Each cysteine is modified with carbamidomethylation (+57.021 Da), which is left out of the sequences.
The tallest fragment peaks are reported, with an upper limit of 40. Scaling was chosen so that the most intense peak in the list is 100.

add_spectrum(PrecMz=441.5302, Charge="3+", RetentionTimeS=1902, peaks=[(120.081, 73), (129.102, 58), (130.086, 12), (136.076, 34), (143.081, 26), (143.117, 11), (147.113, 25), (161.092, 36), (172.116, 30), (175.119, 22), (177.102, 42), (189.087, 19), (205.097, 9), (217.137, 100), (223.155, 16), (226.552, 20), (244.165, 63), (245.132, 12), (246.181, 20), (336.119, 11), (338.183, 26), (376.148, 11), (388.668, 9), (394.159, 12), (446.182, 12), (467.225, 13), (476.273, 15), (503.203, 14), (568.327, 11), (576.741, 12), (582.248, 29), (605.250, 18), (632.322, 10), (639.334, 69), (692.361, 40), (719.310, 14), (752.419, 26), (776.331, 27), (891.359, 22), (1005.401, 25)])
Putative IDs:
1. LGFNDGHDEYR (confident)
Modifications: none | Chemical formula: C57H79N17O20 | Backbone bonds with an ion: 10 of 10 | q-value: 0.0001 | Protein match: HD superfamily phosphohydrolase (Ferpe_1463, H9UDD9) | Protein positions: 106-116 | Observed mass: 1321.569 Da
Matched peaks: Imm-F 120.081, Imm-Y 136.076, a2 143.117, y1 175.119, y2 338.183, y6^2 388.668, y7^2 446.182, y3 467.225, y8^2 503.203, y9^2 576.741, y4 582.248, y10^2 605.250, y5 719.310, y6 776.331, y7 891.359, y8 1005.401

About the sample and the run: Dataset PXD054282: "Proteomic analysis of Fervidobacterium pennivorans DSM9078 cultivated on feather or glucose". Origin (species): Fervidobacterium pennivorans DSM 9078. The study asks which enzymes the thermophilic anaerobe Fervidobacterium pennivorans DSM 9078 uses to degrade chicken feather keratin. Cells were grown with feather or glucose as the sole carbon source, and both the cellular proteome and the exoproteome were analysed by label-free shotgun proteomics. Sample details: strain: DSM 9078; genome: CP003260. Peptides were produced with trypsin as the protease. The measurements were made on Orbitrap Exploris 480.